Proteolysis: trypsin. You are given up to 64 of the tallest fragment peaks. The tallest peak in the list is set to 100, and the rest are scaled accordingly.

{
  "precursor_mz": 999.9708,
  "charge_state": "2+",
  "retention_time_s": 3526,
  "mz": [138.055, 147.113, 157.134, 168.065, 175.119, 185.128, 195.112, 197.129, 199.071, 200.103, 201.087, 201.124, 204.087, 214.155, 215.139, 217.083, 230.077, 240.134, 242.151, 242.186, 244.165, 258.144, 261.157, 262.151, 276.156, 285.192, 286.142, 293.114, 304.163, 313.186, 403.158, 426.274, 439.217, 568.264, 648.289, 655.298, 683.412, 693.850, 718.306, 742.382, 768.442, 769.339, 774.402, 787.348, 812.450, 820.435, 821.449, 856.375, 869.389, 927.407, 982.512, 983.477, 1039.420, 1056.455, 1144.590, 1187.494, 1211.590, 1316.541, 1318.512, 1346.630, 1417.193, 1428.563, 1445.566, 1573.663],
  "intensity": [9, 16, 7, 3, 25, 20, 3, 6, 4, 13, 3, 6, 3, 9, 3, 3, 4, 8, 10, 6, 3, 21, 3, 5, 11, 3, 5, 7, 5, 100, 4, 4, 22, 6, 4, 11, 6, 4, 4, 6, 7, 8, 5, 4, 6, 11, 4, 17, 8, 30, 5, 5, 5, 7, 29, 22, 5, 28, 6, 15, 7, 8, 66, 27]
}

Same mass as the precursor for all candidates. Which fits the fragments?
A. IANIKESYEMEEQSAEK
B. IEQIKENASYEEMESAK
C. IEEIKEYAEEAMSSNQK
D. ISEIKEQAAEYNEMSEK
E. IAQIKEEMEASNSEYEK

Best fit: E
The b and y ion matches total 3 for A, 1 for B, 1 for C, 3 for D and 19 for E.

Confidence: 99%
Peak annotations:
147.11 → y1
276.16 → y2
439.22 → y3
568.26 → y4
655.30 → y5
769.34 → y6
856.38 → y7
927.41 → y8
1056.46 → y9
1187.49 → y10
1316.54 → y11
1445.57 → y12
1573.66 → y13
787.35 → y13(2+)
185.13 → b2
313.19 → b3
426.27 → b4
683.41 → b6
812.45 → b7
258.14 → y2-18
1039.42 → y9-17
1428.56 → y12-17
157.13 → a2
285.19 → a3
199.07 → internal-SE-18
200.10 → internal-AQ
201.09 → internal-EA
214.16 → internal-QI-28
217.08 → internal-SE
242.15 → internal-QI
242.19 → internal-IK
293.11 → internal-EY